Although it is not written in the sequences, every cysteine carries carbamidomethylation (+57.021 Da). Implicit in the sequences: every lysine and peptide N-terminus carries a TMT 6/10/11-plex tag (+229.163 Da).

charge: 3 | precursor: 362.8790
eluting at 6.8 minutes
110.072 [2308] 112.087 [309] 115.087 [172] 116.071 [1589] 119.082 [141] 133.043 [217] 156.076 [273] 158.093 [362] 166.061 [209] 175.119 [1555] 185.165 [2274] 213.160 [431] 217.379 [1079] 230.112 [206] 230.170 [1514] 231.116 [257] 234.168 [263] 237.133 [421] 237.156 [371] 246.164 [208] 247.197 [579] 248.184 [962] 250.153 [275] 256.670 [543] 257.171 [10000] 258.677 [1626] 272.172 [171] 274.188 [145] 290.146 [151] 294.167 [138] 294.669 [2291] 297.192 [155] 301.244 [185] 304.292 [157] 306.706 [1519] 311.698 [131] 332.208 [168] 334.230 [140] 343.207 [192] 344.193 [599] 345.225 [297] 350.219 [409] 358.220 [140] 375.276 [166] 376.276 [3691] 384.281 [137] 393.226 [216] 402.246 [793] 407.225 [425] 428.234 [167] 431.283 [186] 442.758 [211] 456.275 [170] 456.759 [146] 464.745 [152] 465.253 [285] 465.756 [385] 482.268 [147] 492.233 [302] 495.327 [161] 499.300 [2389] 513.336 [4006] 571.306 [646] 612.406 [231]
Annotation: 175.119: y1+ +R | 274.188: y2+ +V | 345.225: y3+ +A | 402.246: y4+ +G | 499.300: y5+ +P | 250.153: y5++ | 237.156: b2++ +SR | 294.669: b3++ +D | 407.225: b6++ +PGA | 456.759: b7++ +V | 158.093: y1-NH3+ | 482.268: y5-NH3+ | 456.275: b2-NH3+ | 571.306: b3-NH3+ | 112.087: imm R-NH3 | 230.170: tag ion
Top hit: SRDPGAVR - 99%
Modified residues: only the fixed ones
Monoisotopic mass: 1085.6144 Da
Error: +0.7 ppm
Share of listed intensity explained: 24%
Cleavages seen: 6 of 7
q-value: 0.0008
Protein match: DNA replication licensing factor MCM7 (Mcm7, A6KSS8)
Species: Rattus norvegicus
Order taken from the database: S1-R2

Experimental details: This sample is of Rattus norvegicus origin. Sample details: material: adenohypophysis; multiplexed conditions: negative control and GnRH (gonadorelin) treated. The protein sample was treated with trypsin for digestion. Data were collected with HCD fragmentation on Q Exactive HF.